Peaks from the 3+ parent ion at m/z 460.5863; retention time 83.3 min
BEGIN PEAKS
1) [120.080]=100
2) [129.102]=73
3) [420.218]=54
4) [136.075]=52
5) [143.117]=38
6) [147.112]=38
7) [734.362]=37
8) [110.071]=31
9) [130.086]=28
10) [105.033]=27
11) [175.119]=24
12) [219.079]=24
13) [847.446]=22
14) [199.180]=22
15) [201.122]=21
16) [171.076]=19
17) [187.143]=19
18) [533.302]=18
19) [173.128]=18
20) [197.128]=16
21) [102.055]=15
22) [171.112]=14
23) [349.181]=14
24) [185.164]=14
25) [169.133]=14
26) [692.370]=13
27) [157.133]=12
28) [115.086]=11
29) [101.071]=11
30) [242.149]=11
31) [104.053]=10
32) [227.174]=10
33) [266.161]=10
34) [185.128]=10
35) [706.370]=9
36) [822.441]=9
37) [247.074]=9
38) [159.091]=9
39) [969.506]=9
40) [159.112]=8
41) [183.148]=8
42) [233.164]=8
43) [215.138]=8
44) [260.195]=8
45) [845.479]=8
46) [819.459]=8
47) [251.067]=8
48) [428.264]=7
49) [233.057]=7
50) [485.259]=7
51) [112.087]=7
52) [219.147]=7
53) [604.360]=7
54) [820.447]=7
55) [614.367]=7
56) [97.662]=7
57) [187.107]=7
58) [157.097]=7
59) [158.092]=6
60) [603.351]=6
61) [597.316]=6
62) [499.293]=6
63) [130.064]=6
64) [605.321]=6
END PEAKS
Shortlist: {"VFRAMELIASSR": "very strong"}
Modified residues: none | Elemental formula: C60H102N18O17S | Monoisotopic mass: 1378.7391 Da | Explained intensity: 31% | Measured neutral mass: 1378.737 Da | Residues the ladder does not order: V1-M5
Interpreted peaks:
BEGIN PEAKS
1) [120.080]=100 imm(F)
2) [129.102]=73 ?
3) [420.218]=54 y4
4) [136.075]=52 ?
5) [143.117]=38 ?
6) [147.112]=38 ?
7) [734.362]=37 b6
8) [110.071]=31 ?
9) [130.086]=28 ?
10) [105.033]=27 ?
11) [175.119]=24 y1
12) [219.079]=24 ?
13) [847.446]=22 b7
14) [199.180]=22 ?
15) [201.122]=21 ?
16) [171.076]=19 ?
17) [187.143]=19 ?
18) [533.302]=18 y5
19) [173.128]=18 ?
20) [197.128]=16 ?
21) [102.055]=15 imm(E)
22) [171.112]=14 ?
23) [349.181]=14 y3
24) [185.164]=14 ?
25) [169.133]=14 ?
26) [692.370]=13 ?
27) [157.133]=12 ?
28) [115.086]=11 ?
29) [101.071]=11 ?
30) [242.149]=11 ?
31) [104.053]=10 imm(M)
32) [227.174]=10 ?
33) [266.161]=10 ?
34) [185.128]=10 ?
35) [706.370]=9 a6
36) [822.441]=9 ?
37) [247.074]=9 ?
38) [159.091]=9 ?
39) [969.506]=9 ?
40) [159.112]=8 ?
41) [183.148]=8 ?
42) [233.164]=8 ?
43) [215.138]=8 ?
44) [260.195]=8 ?
45) [845.479]=8 ?
46) [819.459]=8 ?
47) [251.067]=8 ?
48) [428.264]=7 ?
49) [233.057]=7 ?
50) [485.259]=7 ?
51) [112.087]=7 imm(R-17)
52) [219.147]=7 a2
53) [604.360]=7 ?
54) [820.447]=7 ?
55) [614.367]=7 ?
56) [97.662]=7 ?
57) [187.107]=7 ?
58) [157.097]=7 ?
59) [158.092]=6 y1-17
60) [603.351]=6 ?
61) [597.316]=6 ?
62) [499.293]=6 ?
63) [130.064]=6 ?
64) [605.321]=6 b5
END PEAKS

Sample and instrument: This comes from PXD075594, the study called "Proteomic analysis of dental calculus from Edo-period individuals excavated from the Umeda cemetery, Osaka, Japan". Enzyme: trypsin. The mass spectrometer used was Q Exactive Plus, with HCD as the fragmentation method.